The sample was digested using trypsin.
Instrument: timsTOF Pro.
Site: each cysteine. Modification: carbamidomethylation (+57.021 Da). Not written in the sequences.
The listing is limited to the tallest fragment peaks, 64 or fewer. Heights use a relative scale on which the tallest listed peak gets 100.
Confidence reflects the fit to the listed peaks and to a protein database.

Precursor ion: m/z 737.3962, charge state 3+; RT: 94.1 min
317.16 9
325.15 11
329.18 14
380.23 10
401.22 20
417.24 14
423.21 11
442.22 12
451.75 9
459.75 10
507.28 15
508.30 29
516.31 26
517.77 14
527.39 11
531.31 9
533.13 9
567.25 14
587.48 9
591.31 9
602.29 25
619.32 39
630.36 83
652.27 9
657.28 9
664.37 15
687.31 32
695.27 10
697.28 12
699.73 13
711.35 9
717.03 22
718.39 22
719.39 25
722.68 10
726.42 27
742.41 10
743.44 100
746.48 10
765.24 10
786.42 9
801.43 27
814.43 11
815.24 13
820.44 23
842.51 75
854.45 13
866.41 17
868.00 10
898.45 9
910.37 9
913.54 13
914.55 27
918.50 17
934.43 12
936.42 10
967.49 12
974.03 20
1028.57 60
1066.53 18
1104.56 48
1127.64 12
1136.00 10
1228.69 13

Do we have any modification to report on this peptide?
None to report.

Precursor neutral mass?
2209.167 Da, where the mass equals 3 times (m/z − 1.00728).

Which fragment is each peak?
417.24: y3 | 516.31: y4 | 619.32: int(PNPNPV) | 630.36: y5 | 687.31: b6 | 726.42: y6-NH3 | 743.44: y6 | 842.51: y7 | 866.41: b8-NH3 | 868.00: y16 2+ | 913.54: y8 | 1028.57: y9 | 1066.53: b10-NH3 | 1127.64: y10 | 1228.69: y11

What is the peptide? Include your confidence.
* TYPNPNPVVTVDAVLNVELR, probability 0.99

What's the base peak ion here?
m/z 743.44 corresponds to y6, i.e. the last 6 residues (LNVELR), charge 1+.

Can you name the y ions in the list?
y3, y4, y5, y6, y7, y8, y9, y10, y11 and y16.

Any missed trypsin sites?
None were missed.